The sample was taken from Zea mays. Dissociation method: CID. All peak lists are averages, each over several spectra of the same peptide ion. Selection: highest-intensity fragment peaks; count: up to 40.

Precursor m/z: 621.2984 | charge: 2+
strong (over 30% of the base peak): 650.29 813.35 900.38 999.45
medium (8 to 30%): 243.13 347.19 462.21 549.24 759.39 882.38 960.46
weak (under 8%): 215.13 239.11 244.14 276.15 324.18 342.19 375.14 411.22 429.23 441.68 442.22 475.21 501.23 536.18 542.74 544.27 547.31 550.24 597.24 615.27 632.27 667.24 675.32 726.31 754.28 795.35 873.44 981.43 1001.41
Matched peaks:
| m/z | ion |
|---|---|
| 276.15 | y2 +EK |
| 347.19 | y3 +A |
| 462.21 | y4 +N[+0.9840] |
| 549.24 | y5 +S |
| 650.29 | y6 +T |
| 813.35 | y7 +Y |
| 900.38 | y8 +S |
| 999.45 | y9 +V |
| 243.13 | b2 +EL |
| 342.19 | b3 +V |
| 429.23 | b4 +S |
| 632.27 | y6-H2O |
| 795.35 | y7-H2O |
| 882.38 | y8-H2O |
| 441.68 | y8-H2O(2+) |
| 981.43 | y9-H2O |
| 324.18 | b3-H2O |
| 411.22 | b4-H2O |
| 675.32 | b6-H2O |
| 215.13 | a2 |
| 375.14 | internal TSN[+0.9840]A |
| 244.14 | b2+i |
| 550.24 | y5+i |
Peptide call: ELVSYTSN[+0.9840]AEK
Confidence: firm
Other contenders: n/a
PTMs: deamidation on N8
Molecular formula: C53H84N12O22
Theoretical neutral mass: 1240.5823 Da
Explained intensity: 84%